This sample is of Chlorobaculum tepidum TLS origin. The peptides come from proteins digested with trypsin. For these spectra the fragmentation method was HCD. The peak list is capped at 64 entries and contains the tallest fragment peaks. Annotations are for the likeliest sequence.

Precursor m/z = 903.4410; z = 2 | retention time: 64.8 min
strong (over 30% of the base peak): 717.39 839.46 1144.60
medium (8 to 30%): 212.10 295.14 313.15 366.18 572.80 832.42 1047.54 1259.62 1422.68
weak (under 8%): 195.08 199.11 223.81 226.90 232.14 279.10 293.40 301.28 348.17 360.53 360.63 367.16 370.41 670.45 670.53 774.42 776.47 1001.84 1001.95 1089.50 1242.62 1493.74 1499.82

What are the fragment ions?
195.08 (b2-NH3), 199.11 (int(PT)), 212.10 (b2), 279.10 (int(YD)), 295.14 (b3-H2O), 313.15 (b3), 366.18 (b4-H2O), 367.16 (b4-NH3), 572.80 (y11^2), 717.39 (y7), 832.42 (y8), 1047.54 (y10), 1144.60 (y11), 1259.62 (y12), 1422.68 (y13)

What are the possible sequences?
NPTAYDPSKDPSSSLAR [secure, 99%]

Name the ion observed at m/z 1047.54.
Ion: y10. m/z: 1047.54. Corresponds to the last 10 residues (SKDPSSSLAR), charge 1+.

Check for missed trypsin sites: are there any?
n = 1; after K9.

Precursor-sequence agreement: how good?
The m/z should be 903.4369 in theory, so the error is +4.6 ppm.

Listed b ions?
b2 and b3.